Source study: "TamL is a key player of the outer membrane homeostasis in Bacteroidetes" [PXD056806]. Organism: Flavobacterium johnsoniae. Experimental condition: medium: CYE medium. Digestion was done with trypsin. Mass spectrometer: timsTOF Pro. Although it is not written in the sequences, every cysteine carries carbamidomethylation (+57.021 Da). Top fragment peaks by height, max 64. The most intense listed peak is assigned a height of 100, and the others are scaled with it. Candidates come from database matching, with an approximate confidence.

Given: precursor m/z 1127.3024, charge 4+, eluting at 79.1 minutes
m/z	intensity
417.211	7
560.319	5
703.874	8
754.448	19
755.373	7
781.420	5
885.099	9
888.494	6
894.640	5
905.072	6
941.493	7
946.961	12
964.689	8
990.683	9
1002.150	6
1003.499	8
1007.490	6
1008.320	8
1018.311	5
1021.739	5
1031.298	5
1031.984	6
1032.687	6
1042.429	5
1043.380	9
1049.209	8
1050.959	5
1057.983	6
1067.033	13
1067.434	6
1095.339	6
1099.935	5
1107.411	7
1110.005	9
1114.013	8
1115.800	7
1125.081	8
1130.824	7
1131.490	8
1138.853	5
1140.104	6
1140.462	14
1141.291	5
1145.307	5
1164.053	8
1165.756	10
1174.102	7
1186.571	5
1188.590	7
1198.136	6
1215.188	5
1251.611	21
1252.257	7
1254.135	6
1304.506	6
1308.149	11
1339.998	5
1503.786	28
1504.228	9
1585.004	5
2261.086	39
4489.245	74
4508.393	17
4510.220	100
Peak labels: y5 560.319; y8 +NLT 888.494; y20 2261.086; y22 2+ +QI 1251.611; y23 2+ +I 1308.149; b7 754.448; b13 1503.786; b19 2+ 1067.033; b21-NH3 2+ 1188.590
Leading candidate: ANLDKLVPVFNEYGDTDIQIFGYTDNTGKPEYNLTLSGQR
Confidence: low, 60%
Precursor neutral mass: 4505.180 Da